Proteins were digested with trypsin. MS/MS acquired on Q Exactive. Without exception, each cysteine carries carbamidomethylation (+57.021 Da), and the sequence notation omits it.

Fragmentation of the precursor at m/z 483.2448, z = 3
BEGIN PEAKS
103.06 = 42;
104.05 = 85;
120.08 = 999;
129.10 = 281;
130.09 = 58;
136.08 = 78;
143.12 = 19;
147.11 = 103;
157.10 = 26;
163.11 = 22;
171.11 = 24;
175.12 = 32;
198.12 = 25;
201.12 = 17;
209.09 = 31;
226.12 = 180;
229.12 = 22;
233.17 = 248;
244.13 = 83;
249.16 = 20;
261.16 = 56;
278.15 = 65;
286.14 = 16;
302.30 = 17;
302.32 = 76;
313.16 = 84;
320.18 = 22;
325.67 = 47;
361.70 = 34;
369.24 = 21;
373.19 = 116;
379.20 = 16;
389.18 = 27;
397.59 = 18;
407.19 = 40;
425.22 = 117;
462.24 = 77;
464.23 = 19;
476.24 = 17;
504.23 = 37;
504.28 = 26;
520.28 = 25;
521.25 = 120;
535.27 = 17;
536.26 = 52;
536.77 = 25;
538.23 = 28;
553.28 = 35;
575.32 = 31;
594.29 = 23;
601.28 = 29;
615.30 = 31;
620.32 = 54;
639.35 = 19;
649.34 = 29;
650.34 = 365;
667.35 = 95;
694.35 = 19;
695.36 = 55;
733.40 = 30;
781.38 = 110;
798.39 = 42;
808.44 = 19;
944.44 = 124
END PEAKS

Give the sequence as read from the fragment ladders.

With m/z 483.2448 and charge 3+, the precursor has a neutral mass of 1446.713 Da.

In the y series, reading runs from the C-terminus and begins at water plus a proton (19.018):
y1 147.11: +128.09 = K
y2 278.15: +131.04 = M
y3 425.22: +147.07 = F
y4 553.28: +128.06 = Q
y5 650.34: +97.06 = P
y6 781.38: +131.04 = M
y7 944.44: +163.06 = Y
Delta mass, final y ion to intact peptide (MH+): 503.28 = an unresolved gap

b series read N-terminus first; origin at a proton (1.007):
b2 261.16: +260.15 = a gap that could be F + L/I
b4 504.28: +243.12 = a gap that could be D + K, or G + W, or R + S
b5 667.35: +163.07 = Y
b6 798.39: +131.04 = M

What the steps support is [260.15 Da][243.12 Da]YMPQFMK; they leave the rest open.

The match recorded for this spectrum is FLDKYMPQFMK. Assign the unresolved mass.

260.15: FL, 260.152 by calculation
243.12: DK, 243.122 by calculation
The whole peptide comes to 1446.704 Da, against 1446.713 measured.

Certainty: near certain
Peak labels: 120.08 imm F, 650.34 y5, 129.10 y1-H2O, 233.17 a2, 226.12 PQ internal, 944.44 y7, 425.22 y3, 373.19 PQF internal, 781.38 y6, 147.11 y1, 667.35 b5, 104.05 imm M, 244.13 b4-NH3++, 136.08 imm Y, 278.15 y2, 130.09 y1-NH3, 261.16 b2, 536.26 y4-NH3, 325.67 y5++, 798.39 b6, 407.19 DKY internal, 504.23 MPQF internal, 553.28 y4, 649.34 b5-H2O, 538.23 DKYM internal, 504.28 b4, 520.28 LDKY internal, 536.77 y8++, 198.12 PQ-CO internal, 594.29 y9++, 229.12 LD internal, 639.35 a5, 535.27 y4-H2O, 201.12 LD-CO internal